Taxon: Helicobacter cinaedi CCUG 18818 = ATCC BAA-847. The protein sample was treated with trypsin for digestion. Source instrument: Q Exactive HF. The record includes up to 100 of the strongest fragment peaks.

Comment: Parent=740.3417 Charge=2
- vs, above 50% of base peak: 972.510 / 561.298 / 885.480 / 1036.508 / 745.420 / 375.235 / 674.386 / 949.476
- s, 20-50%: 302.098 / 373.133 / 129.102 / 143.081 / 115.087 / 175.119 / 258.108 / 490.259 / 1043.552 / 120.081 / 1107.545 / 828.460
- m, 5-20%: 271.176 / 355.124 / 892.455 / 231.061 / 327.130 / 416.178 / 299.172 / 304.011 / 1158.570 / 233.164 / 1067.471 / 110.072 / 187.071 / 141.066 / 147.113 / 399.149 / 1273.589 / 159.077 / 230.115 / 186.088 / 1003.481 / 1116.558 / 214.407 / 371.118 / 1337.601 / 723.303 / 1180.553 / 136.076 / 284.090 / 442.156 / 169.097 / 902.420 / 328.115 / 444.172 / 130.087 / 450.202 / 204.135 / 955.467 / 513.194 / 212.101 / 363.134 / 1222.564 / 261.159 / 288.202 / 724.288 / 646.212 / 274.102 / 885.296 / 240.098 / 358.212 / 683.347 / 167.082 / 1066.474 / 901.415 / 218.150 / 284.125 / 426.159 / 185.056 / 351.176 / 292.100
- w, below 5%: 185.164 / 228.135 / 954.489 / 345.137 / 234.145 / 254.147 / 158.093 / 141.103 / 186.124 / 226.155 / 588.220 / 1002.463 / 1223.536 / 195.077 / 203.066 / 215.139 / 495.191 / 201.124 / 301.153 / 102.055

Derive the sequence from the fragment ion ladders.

Charge 2+ and m/z 740.3417 put the neutral mass of the precursor at 1478.669 Da.

From the C-terminus, the y series, with water plus one proton (19.018) as its origin:
y1 175.119: +156.101 = R
y2 288.202: +113.083 = L/I
y3 375.235: +87.033 = S
y4 490.259: +115.024 = D
y5 561.298: +71.039 = A
y6 674.386: +113.088 = L/I
y7 745.420: +71.034 = A
y8 892.455: +147.035 = M(+15.99)
y9 949.476: +57.021 = G
y10 1036.508: +87.032 = S
y11 1107.545: +71.037 = A
y12 1222.564: +115.019 = D
y13 1337.601: +115.037 = D
Mass difference, last y ion to MH+: 142.08 = maybe A + A

Series: b; read from: N-terminus; start: a proton (1.007):
b2 143.081: +142.074 = maybe A + A
b3 258.108: +115.027 = D
b4 373.133: +115.025 = D
b5 444.172: +71.039 = A
b7 588.220: +144.048 = a gap consistent with G + S

These singly charged ions give only part of the sequence: {142.074}DDASGM[Oxidation]ALADSLR. Leu and Ile weigh the same, so both are written L.

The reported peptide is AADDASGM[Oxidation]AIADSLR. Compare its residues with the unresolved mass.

Gap 142.074 -> AA (142.074)
Peptide mass: 1478.667 Da (calculated).

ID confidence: almost certain
Matched peaks: 115.09 [a2]; 141.07 [internal AS-H2O]; 143.08 [b2]; 158.09 [y1-NH3]; 159.08 [internal AS]; 175.12 [y1]; 185.06 [internal DS-H2O]; 187.07 [internal AD]; 201.12 [internal SL]; 203.07 [internal DS]; 230.12 [a3]; 231.06 [internal DD]; 240.10 [b3-H2O]; 258.11 [b3]; 271.18 [y2-NH3]; 274.10 [internal DAS]; 288.20 [y2]; 302.10 [internal ADD]; 345.14 [a4]; 355.12 [b4-H2O]; 358.21 [y3-NH3]; 363.13 [internal ASGM[Oxidation]]; 373.13 [b4]; 375.24 [y3]; 416.18 [a5]; 426.16 [b5-H2O]; 444.17 [b5]; 490.26 [y4]; 513.19 [b6-H2O]; 561.30 [y5]; 588.22 [b7]; 674.39 [y6]; 745.42 [y7]; 828.46 [y8-CH4SO]; 885.48 [y9-CH4SO]; 892.46 [y8]; 949.48 [y9]; 972.51 [y10-CH4SO]; 1036.51 [y10]; 1043.55 [y11-CH4SO]; 1107.55 [y11]; 1158.57 [y12-CH4SO]; 1222.56 [y12]; 1337.60 [y13]